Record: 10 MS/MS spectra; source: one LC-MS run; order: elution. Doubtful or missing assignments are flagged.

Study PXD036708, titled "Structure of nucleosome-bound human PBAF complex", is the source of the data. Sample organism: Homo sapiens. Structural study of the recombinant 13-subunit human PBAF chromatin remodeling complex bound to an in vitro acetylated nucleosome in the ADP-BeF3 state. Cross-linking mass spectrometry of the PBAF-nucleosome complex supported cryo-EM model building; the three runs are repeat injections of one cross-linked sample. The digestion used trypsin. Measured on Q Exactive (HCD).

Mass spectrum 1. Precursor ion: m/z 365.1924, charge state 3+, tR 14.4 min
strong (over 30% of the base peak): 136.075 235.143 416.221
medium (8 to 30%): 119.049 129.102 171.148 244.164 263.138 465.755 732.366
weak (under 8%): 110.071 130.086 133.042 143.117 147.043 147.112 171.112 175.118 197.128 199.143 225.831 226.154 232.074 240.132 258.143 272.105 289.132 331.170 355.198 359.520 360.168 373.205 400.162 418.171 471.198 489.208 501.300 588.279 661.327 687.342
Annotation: 147.11 y1 +K, 244.16 y2 +P, 373.21 y3 +E, 501.30 y4 +K, 661.33 y5 +C(+57.02), 331.17 y5^2, 732.37 y6 +A, 416.22 y7^2 +V, 465.76 y8^2 +V, 263.14 b2 +YV, 129.10 y1-H2O, 130.09 y1-NH3, 226.15 y2-H2O, 355.20 y3-H2O, 235.14 a2, 359.52 prec-NH3^3, 143.12 int VA-CO, 171.11 int VA, 171.15 int VV-CO, 199.14 int VV, 232.07 int AC(+57.02), 240.13 int KE-H2O, 258.14 int KE, 289.13 int C(+57.02)K, 360.17 int AC(+57.02)K, 400.16 int C(+57.02)KE-H2O, 418.17 int C(+57.02)KE, 489.21 int AC(+57.02)KE, 133.04 imm C(cam), 136.08 imm Y
Possible peptides:
- YVVAC(+57.02)KEPK [high]

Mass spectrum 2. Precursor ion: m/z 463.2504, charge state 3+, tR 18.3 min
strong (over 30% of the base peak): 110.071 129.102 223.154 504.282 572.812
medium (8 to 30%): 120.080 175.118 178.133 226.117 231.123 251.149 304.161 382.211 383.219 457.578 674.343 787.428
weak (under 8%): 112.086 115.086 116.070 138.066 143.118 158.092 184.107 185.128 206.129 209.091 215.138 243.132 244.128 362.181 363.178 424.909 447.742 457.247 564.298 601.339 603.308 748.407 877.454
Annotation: 175.12 y1 +R, 383.22 y6^2, 447.74 y7^2 +E, 504.28 y8^2 +L, 572.81 y9^2 +H, 382.21 y9^3, 424.91 y10^3 +K, 244.13 b2 +DK, 158.09 y1-NH3, 601.34 y5-NH3, 748.41 y6-NH3, 877.45 y7-NH3, 564.30 y9-NH3^2, 226.12 b2-H2O, 363.18 b3-H2O, 457.25 prec-H2O^3, 457.58 prec-NH3^3, 215.14 int LE-CO, 223.15 int HL-CO, 243.13 int LE, 251.15 int HL, 110.07 imm H, 112.09 imm R-NH3, 120.08 imm F
Possible peptides:
- DKHLEFSSLRR [high]

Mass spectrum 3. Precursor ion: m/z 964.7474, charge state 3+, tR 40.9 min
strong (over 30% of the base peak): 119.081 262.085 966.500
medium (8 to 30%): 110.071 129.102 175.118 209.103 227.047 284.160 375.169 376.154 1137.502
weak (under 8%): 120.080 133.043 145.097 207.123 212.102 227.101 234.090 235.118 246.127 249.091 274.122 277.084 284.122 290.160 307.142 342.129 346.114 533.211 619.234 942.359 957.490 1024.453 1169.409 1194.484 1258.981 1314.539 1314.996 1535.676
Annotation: 307.14 y2 +C(+57.02)K, 1535.68 y13, 1024.45 y18^2, 1137.50 y20^2 +PE, 277.08 b2 +M(+15.99)E, 376.15 b3 +V, 619.23 b5 +DQ, 129.10 y1-H2O, 249.09 a2, 133.04 imm C(cam)
Possible peptides:
- M(+15.99)EVDQPEPADTQPEDISESKVEDC(+57.02)K [fairly high]

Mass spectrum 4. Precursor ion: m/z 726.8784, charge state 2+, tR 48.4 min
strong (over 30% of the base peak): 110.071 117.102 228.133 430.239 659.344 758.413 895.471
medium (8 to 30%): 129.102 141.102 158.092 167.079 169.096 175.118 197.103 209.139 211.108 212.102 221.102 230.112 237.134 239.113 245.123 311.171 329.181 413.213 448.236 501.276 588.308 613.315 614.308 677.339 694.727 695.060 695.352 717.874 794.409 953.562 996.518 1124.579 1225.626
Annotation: none
Possible peptides: unassigned

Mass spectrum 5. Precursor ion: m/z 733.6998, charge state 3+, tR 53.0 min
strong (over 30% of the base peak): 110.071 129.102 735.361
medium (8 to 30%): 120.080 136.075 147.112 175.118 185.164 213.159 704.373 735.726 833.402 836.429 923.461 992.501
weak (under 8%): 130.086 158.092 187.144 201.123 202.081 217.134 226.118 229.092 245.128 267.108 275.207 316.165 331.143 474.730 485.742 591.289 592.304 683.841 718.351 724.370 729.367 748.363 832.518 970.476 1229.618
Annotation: 175.12 y1 +R, 591.29 y5, 704.37 y6 +L, 970.48 y8 +HE, 485.74 y8^2, 1229.62 b10, 683.84 b11^2 +H, 748.36 b12^2 +E, 158.09 y1-NH3, 110.07 imm H
Possible peptides:
- LKDMRDEVLEHELMVADR [fairly high]

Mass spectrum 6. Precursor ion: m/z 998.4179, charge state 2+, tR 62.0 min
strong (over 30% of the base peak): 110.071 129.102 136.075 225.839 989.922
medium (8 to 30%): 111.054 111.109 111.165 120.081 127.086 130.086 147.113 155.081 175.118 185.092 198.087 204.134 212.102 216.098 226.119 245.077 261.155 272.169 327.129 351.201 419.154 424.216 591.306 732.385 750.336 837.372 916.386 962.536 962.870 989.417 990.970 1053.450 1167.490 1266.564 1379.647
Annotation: 147.11 y1 +K, 261.16 y2 +N, 424.22 y3 +Y, 750.34 y6 +PND, 837.37 y7 +S, 216.10 b2 +QS, 129.10 y1-H2O, 130.09 y1-NH3, 198.09 b2-H2O, 419.15 b4-NH3, 989.42 prec-H2O^2, 327.13 int PND, 120.08 imm F, 136.08 imm Y, 989.92 prec-H2O^2 13C
Possible peptides:
- QSYGLSM(+15.99)DFNSPNDYNK [fairly high]

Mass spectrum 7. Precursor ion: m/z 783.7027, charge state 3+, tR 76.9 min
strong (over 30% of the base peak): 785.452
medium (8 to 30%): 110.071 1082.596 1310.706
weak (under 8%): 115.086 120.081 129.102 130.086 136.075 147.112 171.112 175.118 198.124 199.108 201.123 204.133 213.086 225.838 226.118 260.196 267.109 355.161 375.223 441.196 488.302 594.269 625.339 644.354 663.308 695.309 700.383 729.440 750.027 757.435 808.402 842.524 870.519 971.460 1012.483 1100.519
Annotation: 147.11 y1 +K, 204.13 y2 +G, 625.34 y6, 750.03 y19^3, 199.11 b2 +TP, 129.10 y1-H2O, 130.09 y1-NH3, 171.11 a2, 110.07 imm H, 136.08 imm Y
Possible peptides:
- TPQEVMEHYVSM(+15.99)YIHGNLGK [low]
- TPQEVM(+15.99)EHYVSMYIHGNLGK [very low]
The peaks do not settle the modification site.

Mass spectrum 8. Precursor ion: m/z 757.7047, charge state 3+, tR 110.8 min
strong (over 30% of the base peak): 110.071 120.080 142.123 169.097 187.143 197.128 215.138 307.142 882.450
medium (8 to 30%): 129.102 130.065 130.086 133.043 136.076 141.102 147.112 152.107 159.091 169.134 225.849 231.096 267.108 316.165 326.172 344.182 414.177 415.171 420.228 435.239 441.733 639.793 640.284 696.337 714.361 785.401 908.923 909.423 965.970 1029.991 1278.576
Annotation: none
Possible peptides: unknown

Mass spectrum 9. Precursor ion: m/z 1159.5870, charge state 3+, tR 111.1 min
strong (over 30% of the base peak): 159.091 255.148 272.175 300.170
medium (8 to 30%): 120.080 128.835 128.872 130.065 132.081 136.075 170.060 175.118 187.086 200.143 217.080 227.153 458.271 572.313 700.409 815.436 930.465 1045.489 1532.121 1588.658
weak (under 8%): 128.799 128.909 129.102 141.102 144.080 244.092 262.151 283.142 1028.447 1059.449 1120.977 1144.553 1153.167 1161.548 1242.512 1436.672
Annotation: 175.12 y1 +R, 272.18 y2 +P, 129.10 b2^2 +KK, 255.15 y2-NH3, 1144.55 b20-NH3^2, 120.08 imm F, 136.08 imm Y
Possible peptides:
- KKAYSTC(+57.02)STHLTVVSFYYAPFAYTYVRPR [low]
Further peaks fit a co-eluting peptide: WILDTDTFNEWMNEEDYEVNDDKNPVSR (3+), giving 262.15 y2, 300.17 b2, 458.27 y4, 572.31 y5, 700.41 y6, 815.44 y7, 930.47 y8

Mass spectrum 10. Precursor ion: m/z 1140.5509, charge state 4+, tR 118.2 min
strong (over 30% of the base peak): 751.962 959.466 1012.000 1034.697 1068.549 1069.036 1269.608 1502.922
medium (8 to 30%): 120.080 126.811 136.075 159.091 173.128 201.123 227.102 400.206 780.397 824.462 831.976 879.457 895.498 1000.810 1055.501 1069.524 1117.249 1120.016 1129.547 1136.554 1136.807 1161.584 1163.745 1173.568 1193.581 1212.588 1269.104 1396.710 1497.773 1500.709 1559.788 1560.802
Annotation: 824.46 y7, 895.50 y8 +A, 1396.71 y13, 1012.00 y19^2, 1068.55 y20^2 +I, 1161.58 y21^2 +W, 1269.61 y23^2 +DT, 1500.71 y27^2, 1000.81 y27^3, 1559.79 b12, 780.40 b12^2, 1212.59 b19^2, 1269.10 b20^2 +I, 227.10 int PE, 136.08 imm Y, 159.09 imm W, 1560.80 b12 13C
Possible peptides:
- RDKQVLLHWGYYPDSYDTWIPASEIEASVEDAPTPEKPR [low]